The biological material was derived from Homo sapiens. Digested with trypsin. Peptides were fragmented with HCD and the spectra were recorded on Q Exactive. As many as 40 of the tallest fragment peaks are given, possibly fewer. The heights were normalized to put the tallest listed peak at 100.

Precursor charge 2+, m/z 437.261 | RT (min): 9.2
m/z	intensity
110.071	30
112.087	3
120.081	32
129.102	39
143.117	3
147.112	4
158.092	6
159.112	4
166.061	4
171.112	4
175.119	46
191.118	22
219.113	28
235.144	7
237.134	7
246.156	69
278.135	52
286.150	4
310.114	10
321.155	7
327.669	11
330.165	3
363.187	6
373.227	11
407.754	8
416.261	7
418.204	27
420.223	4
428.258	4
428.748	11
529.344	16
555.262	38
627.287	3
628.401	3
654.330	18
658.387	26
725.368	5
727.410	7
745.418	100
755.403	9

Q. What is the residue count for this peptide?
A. The peptide has 7 residues.

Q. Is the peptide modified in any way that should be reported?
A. No.

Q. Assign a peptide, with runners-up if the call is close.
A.
#1 KSELLQR - 99%

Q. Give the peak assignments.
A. [(175.119, "y1"), (416.261, "y3"), (529.344, "y4"), (658.387, "y5"), (745.418, "y6"), (158.092, "y1-NH3"), (286.150, "y2-NH3"), (727.410, "y6-H2O"), (428.258, "precursor-H2O^2"), (428.748, "precursor-NH3^2"), (330.165, "SEL internal"), (112.087, "imm R-NH3")]
Further peaks fit a co-eluting peptide: FAVHGDAR, charge 2, m/z 436.72; its peaks: b2 219.113, y2 246.156, y4 418.204, y5 555.262, b6 627.287, y6 654.330, y7 725.368